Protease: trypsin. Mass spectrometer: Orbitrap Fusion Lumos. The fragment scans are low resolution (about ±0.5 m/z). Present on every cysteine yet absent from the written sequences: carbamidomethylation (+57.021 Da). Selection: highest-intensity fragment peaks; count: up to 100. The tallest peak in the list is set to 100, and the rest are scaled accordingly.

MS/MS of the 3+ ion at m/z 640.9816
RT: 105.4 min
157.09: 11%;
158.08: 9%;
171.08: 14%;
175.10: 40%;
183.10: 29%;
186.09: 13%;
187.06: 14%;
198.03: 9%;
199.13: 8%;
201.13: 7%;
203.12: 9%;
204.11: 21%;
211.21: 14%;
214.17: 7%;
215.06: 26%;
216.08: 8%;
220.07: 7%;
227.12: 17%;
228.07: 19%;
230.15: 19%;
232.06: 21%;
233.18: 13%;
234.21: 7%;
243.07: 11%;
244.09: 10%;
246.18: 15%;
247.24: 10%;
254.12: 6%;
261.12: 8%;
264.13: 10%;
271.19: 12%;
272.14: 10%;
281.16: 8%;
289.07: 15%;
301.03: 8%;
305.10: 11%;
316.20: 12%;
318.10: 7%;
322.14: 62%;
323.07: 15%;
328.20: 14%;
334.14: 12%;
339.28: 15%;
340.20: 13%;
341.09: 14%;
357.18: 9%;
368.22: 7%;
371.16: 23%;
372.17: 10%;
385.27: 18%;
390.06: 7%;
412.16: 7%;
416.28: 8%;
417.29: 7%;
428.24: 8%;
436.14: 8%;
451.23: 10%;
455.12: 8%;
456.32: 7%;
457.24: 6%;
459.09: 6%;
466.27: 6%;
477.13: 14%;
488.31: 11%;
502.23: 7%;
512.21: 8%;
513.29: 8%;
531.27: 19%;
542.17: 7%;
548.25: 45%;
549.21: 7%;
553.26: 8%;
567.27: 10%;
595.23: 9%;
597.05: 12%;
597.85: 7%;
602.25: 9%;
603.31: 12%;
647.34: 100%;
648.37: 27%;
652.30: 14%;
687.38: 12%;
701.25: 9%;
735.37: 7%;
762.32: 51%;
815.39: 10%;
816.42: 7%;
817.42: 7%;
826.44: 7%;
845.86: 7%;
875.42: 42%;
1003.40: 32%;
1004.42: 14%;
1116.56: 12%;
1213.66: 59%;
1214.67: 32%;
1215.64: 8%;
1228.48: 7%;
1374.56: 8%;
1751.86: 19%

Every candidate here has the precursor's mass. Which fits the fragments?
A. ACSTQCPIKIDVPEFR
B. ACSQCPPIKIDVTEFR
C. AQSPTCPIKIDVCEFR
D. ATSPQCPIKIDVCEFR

Best fit: A

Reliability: very strong, 99%
Fragment assignments: {"157.09": "y1-H2O", "175.10": "y1", "204.11": "a2", "214.17": "b2-H2O", "232.06": "b2", "301.03": "b3-H2O", "305.10": "y2-NH3", "322.14": "y2", "451.23": "y3", "502.23": "y8^2", "531.27": "y4-NH3", "548.25": "y4", "549.21": "y4 13C", "647.34": "y5", "648.37": "y5 13C", "687.38": "y11^2 or b12^2", "762.32": "y6", "845.86": "y14^2", "875.42": "y7", "1003.40": "y8", "1004.42": "y8 13C", "1116.56": "y9", "1213.66": "y10", "1214.67": "y10 13C"}